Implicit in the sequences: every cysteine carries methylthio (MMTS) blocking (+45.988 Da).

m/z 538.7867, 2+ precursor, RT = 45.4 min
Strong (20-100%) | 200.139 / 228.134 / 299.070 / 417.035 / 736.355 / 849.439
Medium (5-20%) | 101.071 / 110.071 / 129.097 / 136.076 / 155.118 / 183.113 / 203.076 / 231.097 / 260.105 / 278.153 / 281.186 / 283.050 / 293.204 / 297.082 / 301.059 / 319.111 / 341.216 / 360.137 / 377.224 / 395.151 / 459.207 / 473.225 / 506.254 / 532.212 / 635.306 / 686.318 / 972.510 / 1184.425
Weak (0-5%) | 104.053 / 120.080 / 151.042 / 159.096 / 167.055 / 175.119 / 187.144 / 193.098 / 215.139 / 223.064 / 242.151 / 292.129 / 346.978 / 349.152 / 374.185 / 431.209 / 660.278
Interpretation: NLITEEVMK
Est. probability: 0.99
Precursor mass error: +0.5 ppm; Intensity explained: 52%; Cleavages seen: 5 of 8; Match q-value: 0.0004; Observed mass: 1075.559 Da; Order not shown by the fragments: N1-L2, M8-K9
Annotation:
ion	m/z
M immonium	104.053
int IT-CO	187.144
a2	200.139
int IT	215.139
b2	228.134
int TE	231.097
y2	278.153
b3	341.216
int TEE	360.137
y3	377.224
int TEEV	459.207
int ITEE	473.225
y5	635.306
y6	736.355
y7	849.439

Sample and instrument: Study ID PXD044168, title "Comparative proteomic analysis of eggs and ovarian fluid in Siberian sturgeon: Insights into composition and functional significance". Taxonomy: Acipenser baerii. Proteins were subjected to digestion with trypsin. The mass spectrometer was Orbitrap Exploris 480.